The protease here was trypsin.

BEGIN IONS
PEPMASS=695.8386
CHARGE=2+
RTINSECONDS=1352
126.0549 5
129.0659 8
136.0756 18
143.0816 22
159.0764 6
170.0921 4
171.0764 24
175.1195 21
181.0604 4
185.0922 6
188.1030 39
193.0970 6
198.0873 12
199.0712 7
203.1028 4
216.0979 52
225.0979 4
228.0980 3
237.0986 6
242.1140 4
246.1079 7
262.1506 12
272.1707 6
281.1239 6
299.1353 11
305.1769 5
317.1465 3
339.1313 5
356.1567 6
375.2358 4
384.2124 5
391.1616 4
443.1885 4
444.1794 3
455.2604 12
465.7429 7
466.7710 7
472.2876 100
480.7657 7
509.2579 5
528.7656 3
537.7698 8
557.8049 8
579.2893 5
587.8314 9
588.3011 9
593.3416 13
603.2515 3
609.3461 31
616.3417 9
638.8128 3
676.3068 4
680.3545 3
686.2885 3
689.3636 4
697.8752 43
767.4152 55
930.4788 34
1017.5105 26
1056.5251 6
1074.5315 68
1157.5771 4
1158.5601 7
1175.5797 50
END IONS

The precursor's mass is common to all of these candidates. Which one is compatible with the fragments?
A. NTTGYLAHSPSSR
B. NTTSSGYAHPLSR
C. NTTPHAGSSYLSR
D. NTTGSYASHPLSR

D, that is, NTTGSYASHPLSR. b and y ion matches: 11 for A, 12 for B, 10 for C and 17 for D.

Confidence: very strong
Assignments: y4 = 472.2876, y10 = 1074.5315, y7 = 767.4152, b2 = 216.0979, y11 = 1175.5797, a2 = 188.1030, y8 = 930.4788, y5 = 609.3461, y9 = 1017.5105, y1 = 175.1195, Y immonium = 136.0756, b2-18 = 198.0873, y4-17 = 455.2604, y2 = 262.1506, b3-18 = 299.1353, y10^2 = 537.7698, y11-17 = 1158.5601, y8^2 = 465.7429, internal-TGS = 246.1079, b2-17 = 199.0712, internal-TG = 159.0764, b4-18 = 356.1567, y10-18 = 1056.5251, internal-TT-18 = 185.0922, y7^2 = 384.2124, y11-18^2 = 579.2893, y9^2 = 509.2579, y11-18 = 1157.5771, internal-SH = 225.0979, internal-TT = 203.1028, y3 = 375.2358, b5-18 = 443.1885, y12^2 = 638.8128, b3 = 317.1465, internal-TGS-18 = 228.0980, y10-18^2 = 528.7656